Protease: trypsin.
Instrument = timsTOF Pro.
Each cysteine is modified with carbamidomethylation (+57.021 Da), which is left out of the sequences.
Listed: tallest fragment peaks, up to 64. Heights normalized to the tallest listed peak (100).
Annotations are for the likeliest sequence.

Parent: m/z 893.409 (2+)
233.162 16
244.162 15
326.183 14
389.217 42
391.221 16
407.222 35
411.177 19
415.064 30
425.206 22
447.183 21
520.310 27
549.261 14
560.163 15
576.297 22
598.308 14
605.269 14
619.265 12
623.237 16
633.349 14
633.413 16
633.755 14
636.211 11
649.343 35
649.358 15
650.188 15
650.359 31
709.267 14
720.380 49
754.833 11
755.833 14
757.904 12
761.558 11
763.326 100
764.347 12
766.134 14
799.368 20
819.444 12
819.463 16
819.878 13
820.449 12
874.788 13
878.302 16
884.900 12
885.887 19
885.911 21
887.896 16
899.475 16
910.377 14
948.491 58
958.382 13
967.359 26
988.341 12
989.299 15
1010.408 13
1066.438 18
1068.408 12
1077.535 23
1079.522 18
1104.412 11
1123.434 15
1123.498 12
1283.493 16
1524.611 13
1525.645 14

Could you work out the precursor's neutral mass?
It comes to 1784.803 Da, via (m/z − 1.00728) × 2.

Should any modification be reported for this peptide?
No reportable modification.

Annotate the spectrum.
244.162  y2 +PK
407.222  y3 +Y
520.310  y4 +L
649.358  y5 +E
720.380  y6 +A
819.463  y7 +V
948.491  y8 +E
1077.535  y9 +E
1525.645  y12 +QCC
763.326  y12(2+)
819.878  y13(2+) +L
389.217  b3 +FLQ
709.267  b5 +CC
967.359  b7 +EE
1066.438  b8 +V
754.833  y12-NH3(2+)
1524.611  b12-H2O
233.162  a2
884.900  p-NH3(2+)

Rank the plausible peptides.
FLQCCEEVAELYPK
How sure: 0.99

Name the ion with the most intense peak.
The ion y12(2+) accounts for m/z 763.326: the last 12 residues (QCCEEVAELYPK), charge 2+.

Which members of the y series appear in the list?
y2, y3, y4, y5, y6, y7, y8, y9, y12 and y13.